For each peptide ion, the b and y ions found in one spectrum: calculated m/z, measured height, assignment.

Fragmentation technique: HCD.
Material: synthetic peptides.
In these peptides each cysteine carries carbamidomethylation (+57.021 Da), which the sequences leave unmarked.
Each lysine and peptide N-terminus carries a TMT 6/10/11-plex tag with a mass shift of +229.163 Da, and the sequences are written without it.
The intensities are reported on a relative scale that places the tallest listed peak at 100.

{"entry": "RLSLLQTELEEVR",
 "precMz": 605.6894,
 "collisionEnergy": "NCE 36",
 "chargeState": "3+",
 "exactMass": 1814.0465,
 "masses": [175.12,193.64,274.19,293.70,350.24,386.27,403.23,406.78,470.81,521.33,532.27,585.86,642.40,645.36,699.47,706.92,771.44,774.40,812.56,820.97,875.45,940.61,1003.51,1116.59,1170.70],
 "heights": [46,8,93,11,19,3,22,25,60,27,33,78,47,68,21,82,97,53,28,5,100,18,43,12,15],
 "label": ["y_1","b_1++","y_2","b_3++","b_4++","b_1","y_3","b_5++","b_6++","b_7++","y_4","b_8++","b_9++","y_5","b_4","b_10++","b_11++","y_6","b_5","b_12++","y_7","b_6","y_8","y_9","b_8"]}

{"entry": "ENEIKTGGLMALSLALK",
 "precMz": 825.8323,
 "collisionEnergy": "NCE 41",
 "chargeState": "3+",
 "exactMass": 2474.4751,
 "masses": [359.21,376.28,473.26,489.36,536.82,560.40,587.35,602.30,615.86,644.37,673.48,700.91,715.38,760.51,766.43,801.95,858.49,873.60,902.01,944.63,958.55,994.07,1072.64,1075.67,1230.71,1287.73,1400.81,1403.85,1531.86,1602.89],
 "heights": [36,100,23,52,14,42,10,75,20,70,16,67,32,27,55,38,14,10,10,7,2,2,8,6,3,6,3,2,4,4],
 "label": ["b_1","y_1","b_2","y_2","b_5++","y_3","b_6++","b_3","b_7++","b_8++","y_4","b_9++","b_4","y_5","b_10++","b_11++","b_12++","y_6","b_13++","y_7","b_14++","b_15++","b_5","y_8","b_7","b_8","b_9","y_12","b_10","b_11"]}

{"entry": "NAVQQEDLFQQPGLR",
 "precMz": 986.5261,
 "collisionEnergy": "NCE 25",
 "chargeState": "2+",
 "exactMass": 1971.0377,
 "masses": [175.12,288.20,344.21,345.22,415.25,442.28,514.32,570.34,642.38,698.39,770.44,845.46,899.48,958.55,1014.51,1073.57,1127.59,1202.62,1274.66,1330.68,1402.72,1458.73,1530.78,1557.80,1628.84,1797.93],
 "heights": [28,2,40,4,51,74,82,24,37,19,23,19,28,100,91,24,21,17,15,21,18,35,29,15,12,5],
 "label": ["y_1","y_2","b_1","y_3","b_2","y_4","b_3","y_5","b_4","y_6","b_5","y_7","b_6","y_8","b_7","y_9","b_8","y_10","b_9","y_11","b_10","y_12","b_11","y_13","y_14","b_14"]}

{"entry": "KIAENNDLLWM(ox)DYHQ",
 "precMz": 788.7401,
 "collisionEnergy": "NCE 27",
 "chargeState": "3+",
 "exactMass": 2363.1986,
 "masses": [147.08,284.14,294.22,350.76,386.28,447.20,450.80,507.82,562.23,564.84,587.43,622.36,678.90,709.26,735.44,771.55,828.48,895.34,902.00,959.51,1008.42,1041.04,1109.57,1121.51,1469.87],
 "heights": [18,53,3,4,6,44,14,7,11,15,3,72,65,9,100,3,26,16,11,60,7,18,4,6,6],
 "label": ["y_1","y_2","b_1++","b_2++","b_3++","y_3","b_4++","b_5++","y_4","b_6++","b_1","b_7++","b_8++","y_5","b_9++","b_3","b_10++","y_6","b_11++","b_12++","y_7","b_13++","b_14++","y_8","b_9"]}

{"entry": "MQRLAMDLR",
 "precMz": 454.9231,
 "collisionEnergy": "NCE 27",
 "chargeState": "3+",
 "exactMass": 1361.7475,
 "masses": [175.12,288.20,323.19,361.21,480.77,534.27,538.28,594.83,605.31,718.39],
 "heights": [3,51,3,1,1,1,100,3,3,2],
 "label": ["y_1","y_2","b_3++","b_1","b_6++","y_4","b_7++","b_8++","y_5","y_6"]}

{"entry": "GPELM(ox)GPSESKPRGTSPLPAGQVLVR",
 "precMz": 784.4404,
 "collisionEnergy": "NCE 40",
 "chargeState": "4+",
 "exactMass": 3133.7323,
 "masses": [175.12,274.19,287.19,384.24,387.27,420.26,486.34,513.29,614.40,626.37,635.72,664.74,671.42,696.04,728.39,736.76,742.46,766.08,773.41,774.45,788.12,794.43,830.43,839.51,874.82,917.84,949.51,950.19,952.59,987.55,996.60,1049.65,1061.12,1104.64,1136.68,1237.73,1294.75],
 "heights": [73,9,35,3,10,19,7,85,5,54,2,6,35,2,2,5,37,3,7,12,5,3,6,100,2,1,3,1,5,1,5,14,4,7,6,2,6],
 "label": ["y_1","y_2","b_1","b_2","y_3","y_8++","y_4","b_3","y_5","b_4","y_16+++","y_17+++","y_6","b_16+++","b_17+++","y_19+++","y_7","b_18+++","b_5","y_15++","y_21+++","b_11++","b_6","y_8","y_23+++","y_24+++","b_14++","y_25+++","y_9","b_25+++","y_17++","y_10","y_18++","y_19++","y_11","y_12","y_13"]}

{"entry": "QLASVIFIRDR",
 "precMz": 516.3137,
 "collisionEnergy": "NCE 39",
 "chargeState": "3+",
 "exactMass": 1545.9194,
 "masses": [120.08,175.12,223.63,280.17,290.15,353.70,358.23,410.25,446.25,459.78,471.31,503.30,538.81,542.35,559.33,595.36,629.38,686.91,706.40,728.45,819.48,841.53,918.55,1005.58,1076.62,1189.71],
 "heights": [23,100,2,8,15,15,41,17,3,5,32,8,11,27,6,22,80,49,12,39,5,12,2,2,1,1],
 "label": ["immonium F","y_1","y_3++","y_4++","y_2","y_5++","b_1","y_6++","y_3","y_7++","b_2","y_8++","y_9++","b_3","y_4","y_10++","b_4","b_10++","y_5","b_5","y_6","b_6","y_7","y_8","y_9","y_10"]}